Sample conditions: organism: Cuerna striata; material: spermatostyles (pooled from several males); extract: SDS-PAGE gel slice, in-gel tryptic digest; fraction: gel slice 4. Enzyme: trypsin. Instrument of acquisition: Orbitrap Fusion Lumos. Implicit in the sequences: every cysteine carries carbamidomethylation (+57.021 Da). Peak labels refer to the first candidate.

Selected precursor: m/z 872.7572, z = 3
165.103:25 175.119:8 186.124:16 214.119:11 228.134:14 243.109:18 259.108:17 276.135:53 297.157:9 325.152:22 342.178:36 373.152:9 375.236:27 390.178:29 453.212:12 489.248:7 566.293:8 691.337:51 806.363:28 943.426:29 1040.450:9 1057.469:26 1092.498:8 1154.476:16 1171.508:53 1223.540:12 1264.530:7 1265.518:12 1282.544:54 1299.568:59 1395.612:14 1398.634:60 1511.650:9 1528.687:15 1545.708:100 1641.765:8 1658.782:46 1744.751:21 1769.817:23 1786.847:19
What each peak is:
175.119  y1 +R
375.236  y3 +VT
691.337  y6 +NSD
806.363  y7 +D
943.426  y8 +H
1057.469  y9 +N
1171.508  y10 +N
1299.568  y11 +Q
1398.634  y12 +V
1545.708  y13 +F
1658.782  y14 +I
1786.847  y15 +Q
276.135  b2 +FQ
390.178  b3 +N
489.248  b4 +V
1040.450  y9-NH3
1154.476  y10-NH3
1282.544  y11-NH3
1528.687  y13-NH3
1641.765  y14-NH3
1769.817  y15-NH3
259.108  b2-NH3
373.152  b3-NH3
186.124  internal-NV-CO
214.119  internal-NV
228.134  internal-VQ
243.109  internal-QN
342.178  internal-QNV
Assignment: FQNVQNVQIFVQNNHDNSDVTR (prob. 0.99)
Chemical formula: C111H170N36O38; Matched intensity: 84%; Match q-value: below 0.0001; Protein match: Thioredoxin domain-containing protein (g.24038, A0A1B6GKS1); Measured neutral mass: 2615.250 Da; Order not shown by the fragments: F1-Q2, Q5-V7, N17-D19, V20-T21